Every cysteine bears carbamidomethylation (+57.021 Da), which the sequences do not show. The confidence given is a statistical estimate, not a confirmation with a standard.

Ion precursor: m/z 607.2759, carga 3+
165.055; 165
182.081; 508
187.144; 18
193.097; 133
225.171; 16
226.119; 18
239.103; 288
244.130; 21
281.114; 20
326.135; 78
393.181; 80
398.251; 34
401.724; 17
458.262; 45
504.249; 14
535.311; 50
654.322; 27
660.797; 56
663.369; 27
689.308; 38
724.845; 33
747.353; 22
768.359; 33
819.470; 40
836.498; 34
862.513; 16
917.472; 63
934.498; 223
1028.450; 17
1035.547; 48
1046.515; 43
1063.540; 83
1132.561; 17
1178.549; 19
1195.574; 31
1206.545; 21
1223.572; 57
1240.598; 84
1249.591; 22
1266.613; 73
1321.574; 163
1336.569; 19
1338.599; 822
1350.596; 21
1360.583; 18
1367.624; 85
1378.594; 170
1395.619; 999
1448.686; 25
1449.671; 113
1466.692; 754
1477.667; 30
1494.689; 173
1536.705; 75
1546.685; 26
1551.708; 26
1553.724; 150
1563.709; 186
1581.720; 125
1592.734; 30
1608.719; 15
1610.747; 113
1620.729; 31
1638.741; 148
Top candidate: RLGAHQRDECDGVSGY
Match confidence: confident
Modified residues: only the fixed ones
Monoisotopic mass: 1818.8067 Da
Precursor error: -0.5 ppm
Backbone bonds with an ion: 12 of 15
Residues the ladder does not order: R1-A4
Fragment assignments: y1 182.08, GVS-H2O internal 226.12, y2 239.10, GVS internal 244.13, y3 326.14, b4 398.25, b7-NH3^2 401.72, b5 535.31, b11-H2O^2 660.80, b6 663.37, b12-H2O^2 689.31, b7 819.47, b8-NH3 917.47, b8 934.50, a9 1035.55, b9-NH3 1046.52, b9 1063.54, a10 1195.57, b10-NH3 1206.55, b10 1223.57, b11-NH3 1321.57, b11 1338.60, a12 1367.62, b12-NH3 1378.59, b12 1395.62, a13 1466.69, b13-NH3 1477.67, b13 1494.69, a14 1553.72, b14-H2O 1563.71, b14 1581.72, a15 1610.75, b15-H2O 1620.73, b15 1638.74

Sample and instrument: Species of origin: Caenorhabditis elegans. Recorded for this sample: strain: syp-4::ha(ie29); gfp::cosa-1(meIs8); genotype: HA-tagged SYP-4, GFP-tagged COSA-1; material: meiotic nuclei from germline; time: young adult (48 hours after L1); medium: peptone-enriched nematode growth medium with E. coli OP50; treatment: bait: anti-HA antibody (SYP-4::HA); extract: anti-HA immunoprecipitation, in-gel digestion. Protease: chymotrypsin.